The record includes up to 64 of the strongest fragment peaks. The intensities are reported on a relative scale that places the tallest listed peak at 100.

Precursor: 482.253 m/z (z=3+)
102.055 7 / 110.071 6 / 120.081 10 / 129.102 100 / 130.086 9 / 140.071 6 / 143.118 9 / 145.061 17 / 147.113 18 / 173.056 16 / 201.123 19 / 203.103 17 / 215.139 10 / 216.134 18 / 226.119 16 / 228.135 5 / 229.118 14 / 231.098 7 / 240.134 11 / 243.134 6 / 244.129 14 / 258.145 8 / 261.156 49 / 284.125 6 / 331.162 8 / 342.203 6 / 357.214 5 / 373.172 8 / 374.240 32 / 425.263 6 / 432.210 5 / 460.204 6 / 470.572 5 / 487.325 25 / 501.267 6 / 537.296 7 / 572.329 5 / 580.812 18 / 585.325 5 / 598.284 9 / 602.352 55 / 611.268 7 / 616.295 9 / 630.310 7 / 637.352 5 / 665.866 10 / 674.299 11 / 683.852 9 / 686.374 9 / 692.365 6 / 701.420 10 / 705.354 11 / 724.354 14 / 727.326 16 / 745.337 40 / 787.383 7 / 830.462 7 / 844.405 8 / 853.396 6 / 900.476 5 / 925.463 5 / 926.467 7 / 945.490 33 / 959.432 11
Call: [Acetyl]-ELLESQTDLINK - very high
Chemical formula: C62H105N15O24
Calculated monoisotopic mass: 1443.7457 Da
Backbone bonds with an ion: 7 of 11
Stretches of unproven order: L3-T7
Assignments: {"102.055": "immonium E", "129.102": "y1-H2O", "130.086": "y1-NH3", "147.113": "y1", "244.129": "y2-NH3", "261.156": "y2", "342.203": "internal DLI", "357.214": "y3-NH3", "374.240": "y3", "487.325": "y4", "580.812": "y10++", "585.325": "y5-NH3", "602.352": "y5", "637.352": "y11++", "686.374": "y6-NH3", "724.354": "b6-H2O", "900.476": "y8-H2O"}

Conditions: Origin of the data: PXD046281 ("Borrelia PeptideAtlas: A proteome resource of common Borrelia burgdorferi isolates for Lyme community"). The sample under study is from Borreliella burgdorferi. Proteome resource for common Borrelia burgdorferi isolates, built from total proteome, secretome and membrane proteome datasets of laboratory and infective isolates grown under different conditions. These runs cover B31 in stationary phase, surface-biotinylated membrane proteome of B31-5A4, and a high pH fractionated total proteome of B31-5A4. Conditions of this sample: run type: fraction series; strain: B31-5A4; extract: total proteome, high pH reversed-phase fractionation; fraction: fraction 8.